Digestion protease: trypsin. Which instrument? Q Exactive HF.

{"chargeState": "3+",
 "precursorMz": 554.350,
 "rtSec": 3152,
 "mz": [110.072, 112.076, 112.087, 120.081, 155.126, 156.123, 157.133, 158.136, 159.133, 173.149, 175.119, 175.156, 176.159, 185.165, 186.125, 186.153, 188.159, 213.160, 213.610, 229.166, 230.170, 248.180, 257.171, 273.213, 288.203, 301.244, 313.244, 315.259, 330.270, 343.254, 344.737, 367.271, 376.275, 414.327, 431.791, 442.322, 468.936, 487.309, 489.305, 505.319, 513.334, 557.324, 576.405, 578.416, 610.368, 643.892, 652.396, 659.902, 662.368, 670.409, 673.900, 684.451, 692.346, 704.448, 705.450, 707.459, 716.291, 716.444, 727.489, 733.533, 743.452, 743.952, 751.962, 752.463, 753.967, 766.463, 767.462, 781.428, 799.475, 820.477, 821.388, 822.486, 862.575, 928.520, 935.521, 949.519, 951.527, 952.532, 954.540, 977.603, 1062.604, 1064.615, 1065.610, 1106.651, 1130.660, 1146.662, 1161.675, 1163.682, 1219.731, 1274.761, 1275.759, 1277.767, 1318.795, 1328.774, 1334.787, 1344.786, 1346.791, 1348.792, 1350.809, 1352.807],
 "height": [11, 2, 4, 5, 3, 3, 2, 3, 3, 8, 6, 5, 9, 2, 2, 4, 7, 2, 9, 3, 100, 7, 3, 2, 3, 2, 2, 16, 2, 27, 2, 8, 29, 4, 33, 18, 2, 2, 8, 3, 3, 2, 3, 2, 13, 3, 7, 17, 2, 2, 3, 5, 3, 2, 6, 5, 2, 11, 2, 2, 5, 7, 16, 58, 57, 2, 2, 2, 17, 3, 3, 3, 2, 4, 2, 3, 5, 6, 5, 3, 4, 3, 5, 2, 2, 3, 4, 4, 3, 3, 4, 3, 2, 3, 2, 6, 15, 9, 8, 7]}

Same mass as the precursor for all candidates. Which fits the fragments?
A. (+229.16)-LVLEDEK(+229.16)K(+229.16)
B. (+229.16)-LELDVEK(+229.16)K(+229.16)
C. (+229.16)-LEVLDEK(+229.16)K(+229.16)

(+229.16)-LVLEDEK(+229.16)K(+229.16), candidate A. Per candidate, the matched b and y ions number 17 for A, 10 for B and 13 for C.

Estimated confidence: very strong, 99%
Marked peaks: whole tag 230.170, a1 315.259, b1 343.254, y2 2+ 367.271, y1 376.275, a2 414.327, y3 2+ 431.791, b2 442.322, y4 2+ 489.305, y6 2+ 610.368, y7 2+ 659.902, b4 684.451, y2 733.533, b5 799.475, y3 862.575, b6 928.520, y4 977.603, y5 1106.651, y6 1219.731, y7 1318.795